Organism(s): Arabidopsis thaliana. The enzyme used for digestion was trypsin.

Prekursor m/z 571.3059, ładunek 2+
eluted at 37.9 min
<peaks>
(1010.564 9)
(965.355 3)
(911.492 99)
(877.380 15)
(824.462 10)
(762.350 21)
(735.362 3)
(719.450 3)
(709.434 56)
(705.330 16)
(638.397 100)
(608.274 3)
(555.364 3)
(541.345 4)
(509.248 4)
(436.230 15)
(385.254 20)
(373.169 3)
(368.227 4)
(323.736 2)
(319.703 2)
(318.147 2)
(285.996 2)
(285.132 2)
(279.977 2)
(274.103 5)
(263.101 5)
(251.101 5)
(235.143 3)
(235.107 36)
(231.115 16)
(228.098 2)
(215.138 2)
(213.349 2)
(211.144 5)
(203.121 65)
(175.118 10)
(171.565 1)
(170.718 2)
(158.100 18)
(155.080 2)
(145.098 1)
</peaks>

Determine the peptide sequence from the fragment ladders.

The precursor ion (m/z 571.3059, charge 2+) has a neutral mass of 1140.597 Da.

y ions in order from the C-terminus, measured from water plus a proton (19.018):
y1 175.118: +156.100 = R
y3 385.254: +210.136 = possibly L/I + P
y(n) 541.345: +156.091 = possibly R, or G + V
y(n) 638.397: +97.052 = P
y(n) 709.434: +71.037 = A
y(n) 824.462: +115.028 = D
y(n) 911.492: +87.030 = S
y(n) 1010.564: +99.072 = V
Whole peptide (MH+) minus the last y ion: 131.04 = M

b ladder (N-terminus first), start = proton (1.007):
b2 231.115: +230.108 = possibly E + T, or M + V
b3 318.147: +87.032 = S

What the steps support is MVSDAP[156.091][210.136]R; they leave the rest open.

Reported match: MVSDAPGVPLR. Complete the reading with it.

The gap of 156.091 is GV, calculated 156.090.
The gap of 210.136 is PL, calculated 210.137.
Calculated mass 1140.596 Da; observed 1140.597 Da.

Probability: 99%
Matched peaks: 155.08 int(PG), 175.12 y1, 203.12 a2, 211.14 int(PL), 231.12 b2, 274.10 int(SDA), 318.15 b3, 319.70 y6++, 368.23 y3-NH3, 373.17 int(VSDA), 385.25 y3, 541.35 y5, 638.40 y6, 709.43 y7, 824.46 y8, 911.49 y9, 1010.56 y10